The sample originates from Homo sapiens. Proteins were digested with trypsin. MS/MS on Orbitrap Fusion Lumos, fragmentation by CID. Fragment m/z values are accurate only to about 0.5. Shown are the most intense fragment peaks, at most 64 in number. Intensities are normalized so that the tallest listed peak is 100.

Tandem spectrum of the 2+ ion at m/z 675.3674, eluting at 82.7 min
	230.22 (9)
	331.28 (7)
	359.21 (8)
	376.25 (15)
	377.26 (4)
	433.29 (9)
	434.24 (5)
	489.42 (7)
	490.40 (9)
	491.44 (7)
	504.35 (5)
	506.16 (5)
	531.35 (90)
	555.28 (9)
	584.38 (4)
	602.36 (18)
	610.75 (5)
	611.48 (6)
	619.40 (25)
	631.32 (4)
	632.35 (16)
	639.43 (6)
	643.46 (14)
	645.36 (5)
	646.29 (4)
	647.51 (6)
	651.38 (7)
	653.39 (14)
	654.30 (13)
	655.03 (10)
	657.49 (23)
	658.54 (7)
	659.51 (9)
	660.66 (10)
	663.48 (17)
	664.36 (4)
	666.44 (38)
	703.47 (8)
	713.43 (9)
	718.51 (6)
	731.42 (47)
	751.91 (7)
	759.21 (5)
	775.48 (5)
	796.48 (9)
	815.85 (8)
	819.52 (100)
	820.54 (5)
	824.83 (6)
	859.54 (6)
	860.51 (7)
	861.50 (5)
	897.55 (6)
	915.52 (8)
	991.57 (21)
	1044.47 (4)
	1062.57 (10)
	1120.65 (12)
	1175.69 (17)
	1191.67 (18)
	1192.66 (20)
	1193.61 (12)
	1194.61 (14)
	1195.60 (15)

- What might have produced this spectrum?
  [TMT6plex]-EGDTVPSFLR
How sure: confident

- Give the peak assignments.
  a1 at 331.28 | b1 at 359.21 | y4-H2O at 504.35 | b3 at 531.35 | y5-NH3 at 602.36 | y5 at 619.40 | b4 at 632.35 | parent-H2O^2 at 666.44 | a5 at 703.47 | b5-H2O at 713.43 | y6 at 718.51 | b5 at 731.42 | y7 at 819.52 | y7+i at 820.54 | b7-H2O at 897.55 | b7 at 915.52 | y9 at 991.57 | b8-H2O at 1044.47 | b8 at 1062.57 | b9 at 1175.69

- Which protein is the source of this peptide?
  Rho GTPase-activating protein 9 (ARHGAP9, Q9BRR9), residues 551 to 560.